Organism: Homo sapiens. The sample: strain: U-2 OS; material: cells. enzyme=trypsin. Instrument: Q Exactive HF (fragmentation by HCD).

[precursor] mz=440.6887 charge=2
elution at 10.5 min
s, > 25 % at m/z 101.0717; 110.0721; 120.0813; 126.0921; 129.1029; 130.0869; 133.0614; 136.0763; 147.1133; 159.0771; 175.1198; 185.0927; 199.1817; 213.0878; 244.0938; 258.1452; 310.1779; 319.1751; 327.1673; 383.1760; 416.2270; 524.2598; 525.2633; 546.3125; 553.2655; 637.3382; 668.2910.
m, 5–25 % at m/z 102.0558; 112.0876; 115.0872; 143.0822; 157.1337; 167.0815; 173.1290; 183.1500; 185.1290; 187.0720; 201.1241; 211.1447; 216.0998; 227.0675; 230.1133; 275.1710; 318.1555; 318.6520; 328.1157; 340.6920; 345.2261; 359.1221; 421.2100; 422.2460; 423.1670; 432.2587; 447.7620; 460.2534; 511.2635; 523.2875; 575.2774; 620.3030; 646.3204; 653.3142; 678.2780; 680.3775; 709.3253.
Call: DPDDQYK
P(correct): 0.99
Chemical formula: C37H53N9O16 | Mass error: +2.1 ppm | Bonds covered: 5 of 6 | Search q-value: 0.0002 | Source protein: U6 snRNA-associated Sm-like protein LSm7 (LSM7, Q9UK45) | Protein positions: 57-63 | Taxon: Homo sapiens
Fragment ions: 101.0717 Q immonium, 129.1029 y1-H2O, 130.0869 y1-NH3, 136.0763 Y immonium, 147.1133 y1, 185.0927 a2, 213.0878 b2, 310.1779 y2, 328.1157 b3, 359.1221 internal DDQ, 383.1760 y6++, 421.2100 y3-NH3, 553.2655 y4, 668.2910 y5